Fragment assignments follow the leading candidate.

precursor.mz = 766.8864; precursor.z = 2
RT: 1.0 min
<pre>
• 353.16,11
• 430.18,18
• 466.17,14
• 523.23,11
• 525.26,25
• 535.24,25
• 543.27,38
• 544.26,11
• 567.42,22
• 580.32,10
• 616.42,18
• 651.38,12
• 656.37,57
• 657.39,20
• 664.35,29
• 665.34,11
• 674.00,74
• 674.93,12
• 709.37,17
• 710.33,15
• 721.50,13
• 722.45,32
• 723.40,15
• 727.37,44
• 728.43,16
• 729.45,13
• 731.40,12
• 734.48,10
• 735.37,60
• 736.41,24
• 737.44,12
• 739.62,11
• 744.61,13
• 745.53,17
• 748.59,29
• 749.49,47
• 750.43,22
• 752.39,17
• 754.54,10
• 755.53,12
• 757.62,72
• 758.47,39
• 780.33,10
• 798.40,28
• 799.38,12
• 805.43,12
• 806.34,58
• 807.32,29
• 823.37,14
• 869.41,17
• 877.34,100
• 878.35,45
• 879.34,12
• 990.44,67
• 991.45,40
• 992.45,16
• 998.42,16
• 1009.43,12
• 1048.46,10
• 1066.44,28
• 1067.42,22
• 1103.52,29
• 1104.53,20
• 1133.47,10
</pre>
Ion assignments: 535.24: y4 | 664.35: y5 | 735.37: y6 | 806.34: y7 | 877.34: y8 | 990.44: y9 | 1103.52: y10 | 616.42: y11^2 | 674.00: y12^2 | 731.40: y13^2 | 430.18: b4 | 543.27: b5 | 656.37: b6 | 727.37: b7 | 798.40: b8 | 869.41: b9 | 998.42: b10 | 525.26: b5-H2O | 709.37: b7-H2O | 780.33: b8-H2O | 757.62: parent-H2O^2 | 544.26: b5 M+1 | 657.39: b6 M+1 | 665.34: y5 M+1 | 728.43: b7 M+1 | 736.41: y6 M+1 | 799.38: b8 M+1 | 807.32: y7 M+1 | 878.35: y8 M+1 | 991.45: y9 M+1 | 1104.53: y10 M+1
Candidate peptides: {"ADDKLIAAAESC[+57.0215]IR": "99%"}
Modified residues: carbamidomethylation on C12
Chemical formula: C63H109N19O23S
Theoretical neutral mass: 1531.7664 Da
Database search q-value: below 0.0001
Measured neutral mass: 1531.758 Da

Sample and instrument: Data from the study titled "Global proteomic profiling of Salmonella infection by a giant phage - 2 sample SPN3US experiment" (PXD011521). Protease for the digest: trypsin. Measured on LTQ Orbitrap Velos. MS2 resolution: low (0.5 m/z tolerance).